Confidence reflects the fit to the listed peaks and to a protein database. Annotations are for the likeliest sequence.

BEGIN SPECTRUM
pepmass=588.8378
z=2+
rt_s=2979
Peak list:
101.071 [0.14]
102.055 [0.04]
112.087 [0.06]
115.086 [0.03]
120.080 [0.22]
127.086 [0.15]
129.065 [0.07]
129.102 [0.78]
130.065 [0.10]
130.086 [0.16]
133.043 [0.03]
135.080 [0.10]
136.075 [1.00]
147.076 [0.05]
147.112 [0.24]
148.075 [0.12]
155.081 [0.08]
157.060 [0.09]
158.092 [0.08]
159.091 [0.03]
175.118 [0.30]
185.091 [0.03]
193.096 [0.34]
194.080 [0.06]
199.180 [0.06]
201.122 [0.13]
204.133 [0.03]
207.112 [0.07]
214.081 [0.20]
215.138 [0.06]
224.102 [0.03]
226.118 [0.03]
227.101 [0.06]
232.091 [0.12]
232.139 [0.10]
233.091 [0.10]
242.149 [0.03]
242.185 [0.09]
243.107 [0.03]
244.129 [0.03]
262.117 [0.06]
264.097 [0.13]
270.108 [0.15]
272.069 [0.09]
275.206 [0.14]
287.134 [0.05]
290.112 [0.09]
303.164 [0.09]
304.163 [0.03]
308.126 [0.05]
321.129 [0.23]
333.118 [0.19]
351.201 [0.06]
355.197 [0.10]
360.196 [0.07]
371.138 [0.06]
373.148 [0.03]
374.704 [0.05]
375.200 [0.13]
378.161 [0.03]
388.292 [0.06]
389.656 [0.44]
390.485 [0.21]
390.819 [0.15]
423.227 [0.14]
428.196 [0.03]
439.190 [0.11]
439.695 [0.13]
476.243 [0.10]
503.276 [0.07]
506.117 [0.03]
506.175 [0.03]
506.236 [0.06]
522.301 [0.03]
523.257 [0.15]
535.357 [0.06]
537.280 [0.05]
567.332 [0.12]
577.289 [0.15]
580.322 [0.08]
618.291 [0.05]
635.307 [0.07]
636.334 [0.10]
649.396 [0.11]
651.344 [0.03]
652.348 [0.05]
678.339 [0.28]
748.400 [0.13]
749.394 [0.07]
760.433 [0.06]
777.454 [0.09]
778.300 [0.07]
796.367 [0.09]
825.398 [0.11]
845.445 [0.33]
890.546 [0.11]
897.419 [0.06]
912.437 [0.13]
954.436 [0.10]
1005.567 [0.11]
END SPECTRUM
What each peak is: y1 +K = 147.112; y2 +K = 275.206; y3 +L = 388.292; y4 +F = 535.357; y5 +N = 649.396; y6 +Q = 777.454; y7 +L = 890.546; y8 +D = 1005.567; b2 +K(+43.01)D = 287.134; y1-H2O = 129.102; y1-NH3 = 130.086; y6-NH3 = 760.433; b2-NH3 = 270.108; parent-NH3++ = 580.322; Q immonium = 101.071; F immonium = 120.080
Best hit: K(+43.01)DLQNFLKK
Probability: 20%
Also possible: (+43.01)-KDLQNFLKK - 20%
Same sequence; the site is what is uncertain.
Observed mass: 1175.661 Da

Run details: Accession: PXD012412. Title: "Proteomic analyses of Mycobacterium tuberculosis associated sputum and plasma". The study covers Mycobacterium tuberculosis and Homo sapiens. Recorded for this sample: extract: FASP tryptic digest. Proteolysis: trypsin. Instrument = Q Exactive; fragmentation = HCD.